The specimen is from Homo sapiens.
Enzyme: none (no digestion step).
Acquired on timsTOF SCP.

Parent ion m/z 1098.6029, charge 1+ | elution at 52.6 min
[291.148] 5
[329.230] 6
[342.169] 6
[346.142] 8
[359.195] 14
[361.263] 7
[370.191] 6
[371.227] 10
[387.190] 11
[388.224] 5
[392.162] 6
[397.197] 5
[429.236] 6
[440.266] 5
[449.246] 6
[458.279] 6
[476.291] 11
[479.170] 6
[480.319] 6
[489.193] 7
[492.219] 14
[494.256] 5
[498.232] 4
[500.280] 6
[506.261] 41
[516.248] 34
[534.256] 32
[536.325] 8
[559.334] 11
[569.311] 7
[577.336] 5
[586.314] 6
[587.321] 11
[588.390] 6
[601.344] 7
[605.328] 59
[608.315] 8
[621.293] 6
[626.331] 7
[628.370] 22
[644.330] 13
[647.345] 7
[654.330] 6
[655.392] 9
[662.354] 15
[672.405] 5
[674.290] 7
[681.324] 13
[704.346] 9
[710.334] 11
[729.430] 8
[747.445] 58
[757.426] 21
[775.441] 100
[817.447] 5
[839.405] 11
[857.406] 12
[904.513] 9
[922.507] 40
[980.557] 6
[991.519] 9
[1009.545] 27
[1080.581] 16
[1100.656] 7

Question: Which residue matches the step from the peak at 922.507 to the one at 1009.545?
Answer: Peak-to-peak difference 87.038; matches serine (S), residue mass 87.032.

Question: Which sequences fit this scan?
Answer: KLFSEGLFSA, very strong

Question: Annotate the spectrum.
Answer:
361.26 → a3
387.19 → internal SEGL
476.29 → b4
494.26 → y5
577.34 → a5
587.32 → b5-H2O
605.33 → b5
644.33 → b6-H2O
662.35 → b6
710.33 → y7
747.45 → a7
757.43 → b7-H2O
775.44 → b7
839.41 → y8-H2O
857.41 → y8
904.51 → b8-H2O
922.51 → b8
991.52 → b9-H2O
1009.55 → b9
1080.58 → prec-H2O

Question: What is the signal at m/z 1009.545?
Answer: m/z 1009.545 is b9: the first 9 residues (KLFSEGLFS), charge 1+.